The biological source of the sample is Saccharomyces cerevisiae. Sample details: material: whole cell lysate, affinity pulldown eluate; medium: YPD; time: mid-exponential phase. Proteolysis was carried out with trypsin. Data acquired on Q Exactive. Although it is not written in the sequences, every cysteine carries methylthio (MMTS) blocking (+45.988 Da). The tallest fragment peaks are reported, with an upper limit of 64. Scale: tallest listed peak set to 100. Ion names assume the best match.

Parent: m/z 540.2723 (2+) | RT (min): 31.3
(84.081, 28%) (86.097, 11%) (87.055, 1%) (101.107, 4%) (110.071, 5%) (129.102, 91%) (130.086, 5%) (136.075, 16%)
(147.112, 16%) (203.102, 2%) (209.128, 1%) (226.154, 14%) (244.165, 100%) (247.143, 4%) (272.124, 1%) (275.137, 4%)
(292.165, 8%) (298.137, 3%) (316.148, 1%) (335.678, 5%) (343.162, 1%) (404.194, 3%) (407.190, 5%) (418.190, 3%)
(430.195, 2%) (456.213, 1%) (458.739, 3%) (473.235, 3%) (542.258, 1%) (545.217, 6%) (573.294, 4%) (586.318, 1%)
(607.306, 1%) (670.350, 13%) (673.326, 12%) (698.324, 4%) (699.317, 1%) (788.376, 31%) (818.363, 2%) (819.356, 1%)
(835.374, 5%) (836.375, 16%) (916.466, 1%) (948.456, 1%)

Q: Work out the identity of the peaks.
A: 84.081 -> imm(K-NH3), 86.097 -> imm(L/I), 87.055 -> imm(N), 101.107 -> imm(K), 129.102 -> y1-H2O, 130.086 -> y1-NH3, 136.075 -> imm(Y), 147.112 -> y1, 226.154 -> y2-H2O, 244.165 -> y2, 275.137 -> b2-NH3, 292.165 -> b2, 298.137 -> DSI-H2O internal, 316.148 -> DSI internal, 343.162 -> IND internal, 407.190 -> b3, 430.195 -> DSIN internal, 458.739 -> y8++, 473.235 -> y4, 586.318 -> y5, 607.306 -> b5, 788.376 -> y7, 818.363 -> b7-H2O, 819.356 -> b7-NH3, 836.375 -> b7, 916.466 -> y8

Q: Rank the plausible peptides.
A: YKDSINDPK
How sure: 0.99
Probably co-isolated: NQSRPDHLPPSQGGK/3 at m/z 539.94, with 573.294 -> y6, 670.350 -> y7, 835.374 -> b7, 948.456 -> b8